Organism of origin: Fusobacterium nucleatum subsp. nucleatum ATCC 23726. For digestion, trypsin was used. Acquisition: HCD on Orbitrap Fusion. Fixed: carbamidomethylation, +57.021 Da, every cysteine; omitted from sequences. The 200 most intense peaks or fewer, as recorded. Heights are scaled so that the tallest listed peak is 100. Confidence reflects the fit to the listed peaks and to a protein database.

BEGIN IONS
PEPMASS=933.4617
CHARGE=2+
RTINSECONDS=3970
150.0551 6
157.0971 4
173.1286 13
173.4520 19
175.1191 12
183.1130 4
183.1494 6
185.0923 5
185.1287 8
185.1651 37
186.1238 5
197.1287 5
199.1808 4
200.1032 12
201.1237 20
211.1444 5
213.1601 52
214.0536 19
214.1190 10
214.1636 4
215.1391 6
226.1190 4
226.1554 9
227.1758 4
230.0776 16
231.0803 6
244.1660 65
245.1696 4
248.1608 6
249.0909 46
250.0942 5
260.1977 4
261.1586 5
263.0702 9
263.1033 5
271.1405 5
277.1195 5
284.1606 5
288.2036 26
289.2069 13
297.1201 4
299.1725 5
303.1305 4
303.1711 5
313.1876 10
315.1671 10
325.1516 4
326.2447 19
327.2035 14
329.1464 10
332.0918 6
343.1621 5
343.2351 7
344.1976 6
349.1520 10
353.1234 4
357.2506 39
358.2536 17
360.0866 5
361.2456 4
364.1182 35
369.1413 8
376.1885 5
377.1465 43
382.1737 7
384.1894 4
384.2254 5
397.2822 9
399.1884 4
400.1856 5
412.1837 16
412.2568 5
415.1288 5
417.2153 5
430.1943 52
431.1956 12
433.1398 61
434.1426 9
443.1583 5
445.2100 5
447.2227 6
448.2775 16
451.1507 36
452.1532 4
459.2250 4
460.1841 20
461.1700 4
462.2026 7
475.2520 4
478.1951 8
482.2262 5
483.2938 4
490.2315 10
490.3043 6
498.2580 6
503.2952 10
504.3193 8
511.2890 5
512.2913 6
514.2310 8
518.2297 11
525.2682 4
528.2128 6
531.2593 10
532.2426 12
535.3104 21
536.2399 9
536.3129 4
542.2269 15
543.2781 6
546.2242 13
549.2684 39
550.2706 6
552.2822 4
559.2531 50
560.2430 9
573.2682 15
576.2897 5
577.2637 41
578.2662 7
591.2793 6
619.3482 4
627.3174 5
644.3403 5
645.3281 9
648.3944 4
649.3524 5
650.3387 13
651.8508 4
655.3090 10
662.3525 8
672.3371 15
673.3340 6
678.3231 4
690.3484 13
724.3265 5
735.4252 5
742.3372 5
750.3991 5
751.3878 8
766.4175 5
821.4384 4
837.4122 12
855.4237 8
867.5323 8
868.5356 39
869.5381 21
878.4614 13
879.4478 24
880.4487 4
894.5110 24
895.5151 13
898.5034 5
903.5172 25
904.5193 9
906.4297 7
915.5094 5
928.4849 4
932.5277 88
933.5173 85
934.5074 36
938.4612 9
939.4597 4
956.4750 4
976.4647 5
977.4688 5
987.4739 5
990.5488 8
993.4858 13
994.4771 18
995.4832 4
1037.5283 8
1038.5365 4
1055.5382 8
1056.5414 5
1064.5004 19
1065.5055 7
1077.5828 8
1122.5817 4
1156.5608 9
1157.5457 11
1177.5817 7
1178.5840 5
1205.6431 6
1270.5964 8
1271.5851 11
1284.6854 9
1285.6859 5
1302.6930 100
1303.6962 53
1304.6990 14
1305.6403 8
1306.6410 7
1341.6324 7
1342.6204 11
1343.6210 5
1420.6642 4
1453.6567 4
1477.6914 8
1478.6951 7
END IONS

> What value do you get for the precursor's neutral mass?
The neutral mass is 1864.909 Da, from (m/z − 1.00728) × 2.

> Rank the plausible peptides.
TM(ox)DSIPGASSPASSITVTK (confidence 98%)

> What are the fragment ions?
m/z 185.0923: b2-CH4SO
m/z 226.1190: int(PGA)
m/z 248.1608: y2
m/z 249.0909: b2
m/z 250.0942: b2 M+1
m/z 303.1305: int(GASS)
m/z 343.1621: int(ASSP)
m/z 364.1182: b3
m/z 400.1856: int(PGASS)
m/z 433.1398: b4-H2O
m/z 434.1426: b4-H2O M+1
m/z 448.2775: y4
m/z 451.1507: b4
m/z 452.1532: b4 M+1
m/z 546.2242: b5-H2O
m/z 648.3944: y6
m/z 651.8508: y14 2+
m/z 735.4252: y7
m/z 903.5172: y9
m/z 904.5193: y9 M+1
m/z 990.5488: y10
m/z 1077.5828: y11
m/z 1205.6431: y13
m/z 1284.6854: y14-H2O
m/z 1285.6859: y14-H2O M+1
m/z 1302.6930: y14
m/z 1303.6962: y14 M+1
m/z 1304.6990: y14 M+2

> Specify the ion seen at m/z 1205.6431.
The peak at m/z 1205.6431 is assigned to y13, which represents the last 13 residues (GASSPASSITVTK), charge 1+.